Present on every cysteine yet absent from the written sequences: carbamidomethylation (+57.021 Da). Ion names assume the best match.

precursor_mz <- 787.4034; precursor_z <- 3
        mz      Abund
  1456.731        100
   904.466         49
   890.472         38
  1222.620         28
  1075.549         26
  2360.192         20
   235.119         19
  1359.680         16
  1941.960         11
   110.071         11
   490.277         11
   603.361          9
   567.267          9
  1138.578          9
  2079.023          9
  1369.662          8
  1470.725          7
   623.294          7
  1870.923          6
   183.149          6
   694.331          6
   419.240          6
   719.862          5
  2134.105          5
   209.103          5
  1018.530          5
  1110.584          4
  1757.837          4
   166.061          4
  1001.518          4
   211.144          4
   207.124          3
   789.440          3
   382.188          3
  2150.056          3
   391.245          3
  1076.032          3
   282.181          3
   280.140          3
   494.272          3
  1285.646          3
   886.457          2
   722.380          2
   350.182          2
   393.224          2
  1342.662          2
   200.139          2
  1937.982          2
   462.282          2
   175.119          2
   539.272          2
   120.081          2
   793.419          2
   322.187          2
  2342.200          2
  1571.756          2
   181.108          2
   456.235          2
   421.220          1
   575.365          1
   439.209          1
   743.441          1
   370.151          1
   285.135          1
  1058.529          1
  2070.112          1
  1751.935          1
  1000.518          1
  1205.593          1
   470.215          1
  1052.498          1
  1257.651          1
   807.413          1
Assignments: 175.119 y1, 494.272 y4, 722.380 y6, 793.419 y7, 890.472 y8, 1018.530 y9, 1075.549 y10, 1222.620 y11, 1359.680 y12, 1456.731 y13, 1571.756 y14, 1757.837 y15, 1870.923 y16, 1941.960 y17, 2079.023 y18, 2150.056 y19, 211.144 b2, 282.181 b3, 419.240 b4, 490.277 b5, 603.361 b6, 789.440 b7, 904.466 b8, 1001.518 b9, 1138.578 b10, 1285.646 b11, 1342.662 b12, 1470.725 b13, 1000.518 y9-H2O, 1058.529 y10-NH3, 1205.593 y11-NH3, 719.862 y13-H2O++, 886.457 b8-H2O, 183.149 a2, 391.245 a4, 462.282 a5, 575.365 a6, 1110.584 a10, 1257.651 a11, 2360.192 parent, 181.108 AH-CO internal, 207.124 PH-CO internal, 209.103 AH internal, 235.119 PH internal, 280.140 AHA internal, 285.135 HF internal, 322.187 IAH internal, 382.188 PHF internal, 393.224 IAHA internal, 439.209 PHFG internal, 470.215 HFGQ internal, 567.267 PHFGQ internal, 110.071 imm H, 120.081 imm F
Peptide: PIAHAIWDPHFGQPAVEAFTR
Match probability: 90%
Runners-up: none
Theoretical neutral mass: 2359.1862 Da
Matched intensity: 90%
Cleavages seen: 16 of 20
Order taken from the database: P1-I2, V16-E17, A18-T20

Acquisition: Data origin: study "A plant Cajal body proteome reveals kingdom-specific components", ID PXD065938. The material is from Nicotiana benthamiana. Sample details: material: leaf nuclear fractions and isolated Cajal bodies; extract: fluorescence-activated sorted nuclei and particles, crosslink reversed; method: label-free, Orbitrap Exploris 480, top20 HCD; pooled peak list. Digest: trypsin. These are deconvoluted peaks, so an ion of higher charge, the precursor included, can appear at its 1+ m/z.